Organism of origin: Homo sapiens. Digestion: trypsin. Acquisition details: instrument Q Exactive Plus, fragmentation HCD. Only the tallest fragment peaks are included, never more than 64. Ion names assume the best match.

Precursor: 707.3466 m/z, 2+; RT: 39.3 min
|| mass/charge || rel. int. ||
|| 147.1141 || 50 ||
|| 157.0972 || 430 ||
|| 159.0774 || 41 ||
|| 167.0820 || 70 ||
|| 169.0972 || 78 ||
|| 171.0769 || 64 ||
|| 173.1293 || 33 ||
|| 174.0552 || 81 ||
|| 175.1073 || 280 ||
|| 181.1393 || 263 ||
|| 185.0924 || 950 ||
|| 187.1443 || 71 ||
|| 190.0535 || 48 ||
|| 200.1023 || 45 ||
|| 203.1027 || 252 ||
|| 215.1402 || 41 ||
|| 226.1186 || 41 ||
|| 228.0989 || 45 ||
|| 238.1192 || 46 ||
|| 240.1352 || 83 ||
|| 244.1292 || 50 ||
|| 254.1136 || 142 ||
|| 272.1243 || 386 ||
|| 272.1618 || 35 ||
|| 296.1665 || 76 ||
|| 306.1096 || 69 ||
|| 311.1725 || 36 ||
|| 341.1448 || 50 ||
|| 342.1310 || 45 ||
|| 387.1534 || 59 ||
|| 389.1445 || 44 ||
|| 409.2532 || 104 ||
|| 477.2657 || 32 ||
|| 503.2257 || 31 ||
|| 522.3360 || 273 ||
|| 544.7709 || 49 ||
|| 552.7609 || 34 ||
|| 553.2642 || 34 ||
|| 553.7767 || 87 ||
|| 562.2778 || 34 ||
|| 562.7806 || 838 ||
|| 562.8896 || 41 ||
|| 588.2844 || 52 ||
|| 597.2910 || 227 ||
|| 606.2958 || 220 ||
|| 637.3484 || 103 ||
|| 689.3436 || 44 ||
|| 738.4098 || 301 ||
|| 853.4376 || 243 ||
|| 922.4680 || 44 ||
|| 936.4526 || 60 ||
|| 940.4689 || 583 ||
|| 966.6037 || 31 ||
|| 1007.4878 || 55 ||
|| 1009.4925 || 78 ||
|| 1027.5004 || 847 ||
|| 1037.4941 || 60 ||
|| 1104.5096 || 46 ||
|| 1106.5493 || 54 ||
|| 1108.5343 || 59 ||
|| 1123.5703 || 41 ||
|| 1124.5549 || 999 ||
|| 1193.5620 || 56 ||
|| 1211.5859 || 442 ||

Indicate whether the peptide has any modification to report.
Yes. Modification list: a heavy SILAC label on R13.

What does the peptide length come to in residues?
Its length is 13 residues.

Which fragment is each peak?
181.1393	y1
296.1665	y2
409.2532	y3
522.3360	y4
738.4098	y6
853.4376	y7
940.4689	y8
1027.5004	y9
1124.5549	y10
562.7806	y10++
1211.5859	y11
606.2958	y11++
203.1027	b2
1009.4925	y9-H2O
1106.5493	y10-H2O
553.7767	y10-H2O++
597.2910	y11-H2O++
185.0924	b2-H2O
272.1243	b3-H2O
175.1073	a2
387.1534	internal PSSD

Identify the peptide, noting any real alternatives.
TTSPSSDTDLLDR[Label:13C(6)] (0.99)

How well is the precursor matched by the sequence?
The calculated value is m/z 707.3436, and the resulting error is +4.2 ppm.

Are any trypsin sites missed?
No.